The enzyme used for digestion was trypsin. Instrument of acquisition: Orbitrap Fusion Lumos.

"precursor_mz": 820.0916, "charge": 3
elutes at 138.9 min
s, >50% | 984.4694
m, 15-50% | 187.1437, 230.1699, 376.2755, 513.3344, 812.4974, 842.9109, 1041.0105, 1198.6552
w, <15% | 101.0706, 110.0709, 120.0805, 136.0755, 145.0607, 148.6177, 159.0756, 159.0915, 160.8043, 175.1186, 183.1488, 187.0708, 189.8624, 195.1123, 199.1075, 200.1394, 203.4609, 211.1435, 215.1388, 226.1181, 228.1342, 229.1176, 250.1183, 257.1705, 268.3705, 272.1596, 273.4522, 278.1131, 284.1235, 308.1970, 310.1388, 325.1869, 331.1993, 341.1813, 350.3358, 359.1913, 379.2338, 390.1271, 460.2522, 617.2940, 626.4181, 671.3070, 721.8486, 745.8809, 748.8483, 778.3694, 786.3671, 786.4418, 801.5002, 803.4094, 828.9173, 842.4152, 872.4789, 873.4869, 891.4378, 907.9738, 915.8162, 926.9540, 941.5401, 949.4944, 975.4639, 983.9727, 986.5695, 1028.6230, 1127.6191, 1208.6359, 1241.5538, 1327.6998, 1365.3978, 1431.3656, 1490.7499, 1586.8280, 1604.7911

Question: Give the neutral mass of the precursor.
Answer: (m/z − 1.00728) × 3 = 2457.253 Da.

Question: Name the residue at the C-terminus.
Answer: Lysine (K)

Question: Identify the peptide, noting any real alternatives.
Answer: TLGSVGEPINYEAWEWLHK[+229.1629] (0.99)

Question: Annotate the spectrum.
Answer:
376.28  y1
513.33  y2
257.17  y2^2
626.42  y3
812.50  y4
941.54  y5
1127.62  y6
1198.66  y7
1327.70  y8
1490.75  y9
745.88  y9^2
1604.79  y10
907.97  y12^2
215.14  b2
272.16  b3
359.19  b4
341.18  b4-H2O
187.14  a2
331.20  a4
284.12  int. GEP
325.19  int. PIN
617.29  int. PINYE
110.07  imm. H
136.08  imm. Y
159.09  imm. W
230.17  tag ion

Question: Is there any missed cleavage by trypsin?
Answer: No site was missed.

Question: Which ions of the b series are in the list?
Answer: b2, b3 and b4.